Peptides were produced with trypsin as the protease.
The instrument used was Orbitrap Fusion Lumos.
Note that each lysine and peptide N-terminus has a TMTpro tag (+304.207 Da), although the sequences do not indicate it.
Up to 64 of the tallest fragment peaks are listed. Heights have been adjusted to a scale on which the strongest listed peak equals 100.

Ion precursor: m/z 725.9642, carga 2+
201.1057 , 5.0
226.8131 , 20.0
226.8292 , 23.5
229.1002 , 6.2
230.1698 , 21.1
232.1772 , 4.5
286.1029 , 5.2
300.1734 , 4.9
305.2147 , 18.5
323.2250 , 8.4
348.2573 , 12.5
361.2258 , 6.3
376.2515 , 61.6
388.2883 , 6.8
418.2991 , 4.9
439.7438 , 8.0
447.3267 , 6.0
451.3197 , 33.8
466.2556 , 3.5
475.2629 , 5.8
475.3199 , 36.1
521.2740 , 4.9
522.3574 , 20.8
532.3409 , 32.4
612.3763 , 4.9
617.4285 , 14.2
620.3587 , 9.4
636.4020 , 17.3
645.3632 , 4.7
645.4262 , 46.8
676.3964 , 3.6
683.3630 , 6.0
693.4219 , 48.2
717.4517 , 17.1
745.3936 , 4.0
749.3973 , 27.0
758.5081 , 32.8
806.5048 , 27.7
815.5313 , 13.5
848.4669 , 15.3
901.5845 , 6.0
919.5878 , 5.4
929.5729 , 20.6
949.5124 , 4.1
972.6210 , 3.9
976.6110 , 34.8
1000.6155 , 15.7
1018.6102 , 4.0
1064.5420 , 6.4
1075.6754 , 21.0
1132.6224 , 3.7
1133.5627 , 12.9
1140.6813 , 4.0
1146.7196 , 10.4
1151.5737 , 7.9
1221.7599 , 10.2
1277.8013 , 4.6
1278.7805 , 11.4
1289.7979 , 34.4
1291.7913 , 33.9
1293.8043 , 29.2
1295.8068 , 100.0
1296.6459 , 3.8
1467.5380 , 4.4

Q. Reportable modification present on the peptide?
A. Modifications to report: none.

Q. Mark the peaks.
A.
m/z 451.3197: y1
m/z 522.3574: y2
m/z 636.4020: y3
m/z 693.4219: y4
m/z 806.5048: y5
m/z 919.5878: y6
m/z 976.6110: y7
m/z 1075.6754: y8
m/z 376.2515: b1
m/z 475.3199: b2
m/z 532.3409: b3
m/z 645.4262: b4
m/z 758.5081: b5
m/z 815.5313: b6
m/z 929.5729: b7
m/z 1000.6155: b8
m/z 676.3964: y4-17
m/z 348.2573: a1
m/z 447.3267: a2
m/z 617.4285: a4
m/z 901.5845: a7
m/z 972.6210: a8
m/z 717.4517: parent-17(2+)
m/z 305.2147: intact tag

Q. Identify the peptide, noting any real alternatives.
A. AVGLLGNAK
Certainty: confident